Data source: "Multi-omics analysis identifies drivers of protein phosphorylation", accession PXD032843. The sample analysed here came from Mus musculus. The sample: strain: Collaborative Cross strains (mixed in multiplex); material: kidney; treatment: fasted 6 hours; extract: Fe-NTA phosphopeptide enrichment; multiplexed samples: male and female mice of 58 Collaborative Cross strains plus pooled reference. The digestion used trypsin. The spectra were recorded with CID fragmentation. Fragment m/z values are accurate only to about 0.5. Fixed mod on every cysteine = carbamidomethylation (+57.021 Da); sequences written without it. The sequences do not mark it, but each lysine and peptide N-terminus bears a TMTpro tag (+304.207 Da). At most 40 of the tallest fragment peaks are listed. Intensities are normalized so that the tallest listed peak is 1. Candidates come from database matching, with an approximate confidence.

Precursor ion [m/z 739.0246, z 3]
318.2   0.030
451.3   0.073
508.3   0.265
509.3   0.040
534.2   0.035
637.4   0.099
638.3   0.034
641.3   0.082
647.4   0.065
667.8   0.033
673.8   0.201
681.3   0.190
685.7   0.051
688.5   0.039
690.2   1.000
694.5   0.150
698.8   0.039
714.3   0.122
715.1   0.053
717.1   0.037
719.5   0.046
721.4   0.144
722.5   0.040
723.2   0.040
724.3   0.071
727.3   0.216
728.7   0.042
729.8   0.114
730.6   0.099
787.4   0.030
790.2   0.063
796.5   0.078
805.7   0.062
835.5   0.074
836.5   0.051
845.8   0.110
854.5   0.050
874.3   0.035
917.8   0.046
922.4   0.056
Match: ASATSLSGSDS(ph)ETEGK
Confidence: 40%
Close rivals: ASATSLSGS(ph)DSETEGK (35%); ASATSLSGSDSET(ph)EGK (10%); another sequence or form (15%)
Same sequence; the site is what is uncertain.
Annotation for the leading candidate:
318.2   0.030 (?)
451.3   0.073 (y1)
508.3   0.265 (y2)
509.3   0.040 (y2 M+1)
534.2   0.035 (?)
637.4   0.099 (y3)
638.3   0.034 (?)
641.3   0.082 (?)
647.4   0.065 (y9++)
667.8   0.033 (?)
673.8   0.201 (?)
681.3   0.190 (?)
685.7   0.051 (?)
688.5   0.039 (?)
690.2   1.000 (?)
694.5   0.150 (a5)
698.8   0.039 (?)
714.3   0.122 (?)
715.1   0.053 (?)
717.1   0.037 (?)
719.5   0.046 (?)
721.4   0.144 (y4-NH3)
722.5   0.040 (y4-NH3 M+1)
723.2   0.040 (?)
724.3   0.071 (?)
727.3   0.216 (?)
728.7   0.042 (?)
729.8   0.114 (?)
730.6   0.099 (?)
787.4   0.030 (?)
790.2   0.063 (?)
796.5   0.078 (?)
805.7   0.062 (?)
835.5   0.074 (b6)
836.5   0.051 (b6 M+1)
845.8   0.110 (?)
854.5   0.050 (b14++)
874.3   0.035 (?)
917.8   0.046 (?)
922.4   0.056 (b7)